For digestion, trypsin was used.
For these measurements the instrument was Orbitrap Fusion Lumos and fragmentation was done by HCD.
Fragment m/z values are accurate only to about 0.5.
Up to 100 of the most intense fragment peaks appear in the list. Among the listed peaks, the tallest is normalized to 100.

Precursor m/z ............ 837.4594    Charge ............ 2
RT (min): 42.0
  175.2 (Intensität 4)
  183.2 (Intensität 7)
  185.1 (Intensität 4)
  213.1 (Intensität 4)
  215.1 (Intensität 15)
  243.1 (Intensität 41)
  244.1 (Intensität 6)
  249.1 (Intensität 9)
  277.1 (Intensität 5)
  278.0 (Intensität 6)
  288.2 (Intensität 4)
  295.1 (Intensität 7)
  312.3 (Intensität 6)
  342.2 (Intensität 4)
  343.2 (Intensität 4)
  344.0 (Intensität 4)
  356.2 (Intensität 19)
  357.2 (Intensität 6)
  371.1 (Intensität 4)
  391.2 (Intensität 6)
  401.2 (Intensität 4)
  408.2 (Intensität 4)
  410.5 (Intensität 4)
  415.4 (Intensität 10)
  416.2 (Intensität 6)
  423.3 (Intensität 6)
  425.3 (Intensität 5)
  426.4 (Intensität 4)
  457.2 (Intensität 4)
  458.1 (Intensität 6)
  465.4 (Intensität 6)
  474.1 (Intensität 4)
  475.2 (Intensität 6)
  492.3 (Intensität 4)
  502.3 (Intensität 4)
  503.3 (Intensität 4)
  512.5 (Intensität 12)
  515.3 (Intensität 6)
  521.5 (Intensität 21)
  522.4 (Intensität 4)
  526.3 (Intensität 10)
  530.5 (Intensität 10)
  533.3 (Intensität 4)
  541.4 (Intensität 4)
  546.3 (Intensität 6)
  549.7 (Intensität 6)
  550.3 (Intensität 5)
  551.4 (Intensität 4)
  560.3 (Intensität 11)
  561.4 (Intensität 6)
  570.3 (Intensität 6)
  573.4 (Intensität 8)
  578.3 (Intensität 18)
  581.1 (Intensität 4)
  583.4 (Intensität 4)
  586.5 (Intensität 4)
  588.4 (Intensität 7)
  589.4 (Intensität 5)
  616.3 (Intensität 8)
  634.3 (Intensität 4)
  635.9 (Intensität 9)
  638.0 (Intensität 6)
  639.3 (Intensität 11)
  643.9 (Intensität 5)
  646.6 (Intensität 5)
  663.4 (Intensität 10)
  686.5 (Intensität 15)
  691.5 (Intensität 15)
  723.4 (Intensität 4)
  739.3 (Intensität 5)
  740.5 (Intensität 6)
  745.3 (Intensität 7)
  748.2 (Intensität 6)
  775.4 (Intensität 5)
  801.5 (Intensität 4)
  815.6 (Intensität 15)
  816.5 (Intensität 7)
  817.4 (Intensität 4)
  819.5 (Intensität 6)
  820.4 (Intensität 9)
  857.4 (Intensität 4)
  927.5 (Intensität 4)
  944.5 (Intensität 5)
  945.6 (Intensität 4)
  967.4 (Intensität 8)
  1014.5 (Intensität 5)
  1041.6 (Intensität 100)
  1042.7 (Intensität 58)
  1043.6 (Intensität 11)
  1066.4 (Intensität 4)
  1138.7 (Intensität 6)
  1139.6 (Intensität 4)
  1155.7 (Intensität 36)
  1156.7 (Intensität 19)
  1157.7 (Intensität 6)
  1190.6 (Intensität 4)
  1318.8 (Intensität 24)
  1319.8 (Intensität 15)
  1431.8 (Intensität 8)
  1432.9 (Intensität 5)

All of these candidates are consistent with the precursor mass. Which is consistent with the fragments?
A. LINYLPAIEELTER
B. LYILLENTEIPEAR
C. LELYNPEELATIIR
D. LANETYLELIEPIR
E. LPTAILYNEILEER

C (LELYNPEELATIIR).

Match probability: 0.99
Matched peaks:
mz,ion
175.2,y1
288.2,y2
401.2,y3
502.3,y4
573.4,y5
686.5,y6
815.6,y7
408.2,y7(2+)
944.5,y8
1041.6,y9
521.5,y9(2+)
1155.7,y10
578.3,y10(2+)
1318.8,y11
1431.8,y12
243.1,b2
356.2,b3
927.5,y8-NH3
512.5,y9-H2O(2+)
1138.7,y10-NH3
616.3,b5-NH3
215.1,a2
357.2,b3 iso1
816.5,y7 iso1
1042.7,y9 iso1
1139.6,y10-NH3 iso1
1156.7,y10 iso1
1319.8,y11 iso1
1432.9,y12 iso1